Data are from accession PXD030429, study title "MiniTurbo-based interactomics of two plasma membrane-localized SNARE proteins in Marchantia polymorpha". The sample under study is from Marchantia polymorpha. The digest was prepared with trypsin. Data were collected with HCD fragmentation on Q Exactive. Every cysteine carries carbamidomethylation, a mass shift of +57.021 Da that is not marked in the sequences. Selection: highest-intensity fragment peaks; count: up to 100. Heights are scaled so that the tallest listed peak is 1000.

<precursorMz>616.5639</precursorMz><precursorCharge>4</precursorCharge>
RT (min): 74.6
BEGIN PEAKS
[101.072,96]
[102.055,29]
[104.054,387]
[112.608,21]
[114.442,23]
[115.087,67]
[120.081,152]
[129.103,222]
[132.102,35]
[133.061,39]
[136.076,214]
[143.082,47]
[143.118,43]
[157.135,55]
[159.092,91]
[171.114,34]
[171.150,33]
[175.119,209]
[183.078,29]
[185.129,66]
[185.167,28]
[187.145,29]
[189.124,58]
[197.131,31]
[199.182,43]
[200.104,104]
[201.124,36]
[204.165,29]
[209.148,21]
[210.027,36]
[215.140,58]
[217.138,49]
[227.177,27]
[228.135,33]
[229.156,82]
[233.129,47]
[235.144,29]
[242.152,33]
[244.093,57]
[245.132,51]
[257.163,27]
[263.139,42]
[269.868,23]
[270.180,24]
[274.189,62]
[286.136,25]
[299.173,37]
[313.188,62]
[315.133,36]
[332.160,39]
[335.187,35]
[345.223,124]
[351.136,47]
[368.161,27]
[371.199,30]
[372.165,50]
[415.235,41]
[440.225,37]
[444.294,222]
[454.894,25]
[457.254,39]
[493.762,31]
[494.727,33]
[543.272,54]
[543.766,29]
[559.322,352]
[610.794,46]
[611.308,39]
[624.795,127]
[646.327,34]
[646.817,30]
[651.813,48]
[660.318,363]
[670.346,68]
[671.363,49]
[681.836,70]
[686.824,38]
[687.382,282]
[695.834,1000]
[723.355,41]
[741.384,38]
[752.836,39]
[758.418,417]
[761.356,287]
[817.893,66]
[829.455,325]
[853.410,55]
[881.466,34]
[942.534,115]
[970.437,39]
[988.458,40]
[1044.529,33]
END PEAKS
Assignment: VKADRDESSPYAAMLAAQDVAVR 98%
Mods: none | Formula: C104H171N31O36S | Calculated monoisotopic mass: 2462.2224 Da | Mass error: +1.7 ppm | Matched intensity: 73% | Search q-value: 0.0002 | Stretches of unproven order: V1-S9
Peak annotations:
* 175.119 = y1+
* 274.189 = y2+
* 345.223 = y3+
* 444.294 = y4+
* 559.322 = y5+
* 687.382 = y6+
* 758.418 = y7+
* 829.455 = y8+
* 415.235 = y8++
* 942.534 = y9+
* 988.458 = b9+
* 543.272 = b10++
* 624.795 = b11++
* 660.318 = b12++
* 695.834 = b13++
* 761.356 = b14++
* 817.893 = b15++
* 853.410 = b16++
* 257.163 = y2-NH3+
* 670.346 = y6-NH3+
* 335.187 = y6-H2O++
* 741.384 = y7-NH3+
* 371.199 = y7-NH3++
* 651.813 = b12-NH3++
* 686.824 = b13-H2O++
* 752.836 = b14-NH3++
* 115.087 = int AA-CO
* 143.082 = int AA
* 143.118 = int VA-CO
* 157.135 = int LA-CO
* 171.114 = int VA
* 185.129 = int LA
* 200.104 = int AQ
* 217.138 = int ML-CO
* 244.093 = int QD
* 245.132 = int ML
* 270.180 = int VAV
* 315.133 = int AQD
* 332.160 = int PYA
* 101.072 = immonium Q
* 102.055 = immonium E
* 104.054 = immonium M
* 136.076 = immonium Y